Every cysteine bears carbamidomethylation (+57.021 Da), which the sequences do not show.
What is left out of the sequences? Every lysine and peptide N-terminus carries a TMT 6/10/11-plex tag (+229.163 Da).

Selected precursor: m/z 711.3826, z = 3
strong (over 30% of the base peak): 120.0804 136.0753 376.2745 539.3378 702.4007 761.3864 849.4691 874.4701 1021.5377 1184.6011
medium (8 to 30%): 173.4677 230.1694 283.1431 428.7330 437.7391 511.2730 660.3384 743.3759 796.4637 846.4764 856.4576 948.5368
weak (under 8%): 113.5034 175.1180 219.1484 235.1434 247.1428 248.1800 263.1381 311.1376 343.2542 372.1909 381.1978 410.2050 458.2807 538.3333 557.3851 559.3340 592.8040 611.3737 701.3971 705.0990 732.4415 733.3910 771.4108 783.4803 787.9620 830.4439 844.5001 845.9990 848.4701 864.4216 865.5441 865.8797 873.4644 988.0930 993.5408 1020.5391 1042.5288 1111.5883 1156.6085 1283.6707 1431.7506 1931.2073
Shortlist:
1. IDSDTLFYVFYYK: 99%
Mods: only the fixed ones
Calculated mass: 2131.1283 Da
Precursor error: -1.1 ppm
Explained intensity: 85%
Cleavages seen: 11 of 12
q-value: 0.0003
Source protein: General negative regulator of transcription subunit (CTHT_0046170, G0S9K1)
Protein positions: 539-551
Taxon: Chaetomium thermophilum
Precursor neutral mass: 2131.126 Da
Order not shown by the fragments: S3-D4
Marked peaks: 874.4701 [b6], 1021.5377 [b7], 539.3378 [y2], 136.0753 [Y immonium], 120.0804 [F immonium], 849.4691 [y4], 702.4007 [y3], 761.3864 [b5], 376.2745 [y1], 1184.6011 [b8], 948.5368 [y5], 660.3384 [b4], 283.1431 [internal FY-28], 743.3759 [b5-18], 230.1694 [cleaved tag], 856.4576 [b6-18], 846.4764 [a6], 993.5408 [a7], 1283.6707 [b9], 311.1376 [internal FY], 1156.6085 [a8], 235.1434 [internal YV-28], 458.2807 [b2], 219.1484 [internal VF-28], 263.1381 [internal YV], 247.1428 [internal VF], 410.2050 [internal FYV], 343.2542 [b1], 733.3910 [a5]

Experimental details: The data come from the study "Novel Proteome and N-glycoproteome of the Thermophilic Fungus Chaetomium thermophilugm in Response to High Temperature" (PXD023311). The analysed material came from Thermochaetoides thermophila. Digestion: trypsin. Run on Q Exactive Plus, fragmented with HCD.